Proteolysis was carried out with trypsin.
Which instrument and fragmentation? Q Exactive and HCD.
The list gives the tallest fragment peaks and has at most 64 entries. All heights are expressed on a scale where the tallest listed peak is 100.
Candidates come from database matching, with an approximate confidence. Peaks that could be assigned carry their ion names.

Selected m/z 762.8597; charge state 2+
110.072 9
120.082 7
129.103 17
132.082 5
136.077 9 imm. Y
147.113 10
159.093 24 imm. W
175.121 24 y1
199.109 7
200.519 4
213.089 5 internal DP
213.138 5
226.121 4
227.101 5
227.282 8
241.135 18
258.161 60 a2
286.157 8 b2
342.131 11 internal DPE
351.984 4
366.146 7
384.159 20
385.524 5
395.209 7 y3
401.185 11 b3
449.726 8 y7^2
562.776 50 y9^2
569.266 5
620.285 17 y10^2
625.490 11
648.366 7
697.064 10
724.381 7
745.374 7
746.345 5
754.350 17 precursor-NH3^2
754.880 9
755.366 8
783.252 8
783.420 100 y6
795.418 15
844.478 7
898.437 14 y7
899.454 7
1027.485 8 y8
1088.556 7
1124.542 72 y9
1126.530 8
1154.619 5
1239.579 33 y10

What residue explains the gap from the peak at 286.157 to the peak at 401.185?
The difference is 115.028, which corresponds to aspartate (D), residue mass 115.027.

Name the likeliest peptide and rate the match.
WVDPEDPYKGYR (almost certain)

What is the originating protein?
Acetyl-CoA carboxylase 1 (ACACA, Q13085), residues 1738 to 1749.

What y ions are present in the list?
y1, y3, y6, y7, y8, y9 and y10.

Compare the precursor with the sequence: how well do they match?
Expected m/z 762.8595; deviation +0.2 ppm.

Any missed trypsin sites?
1, C-terminal to K9.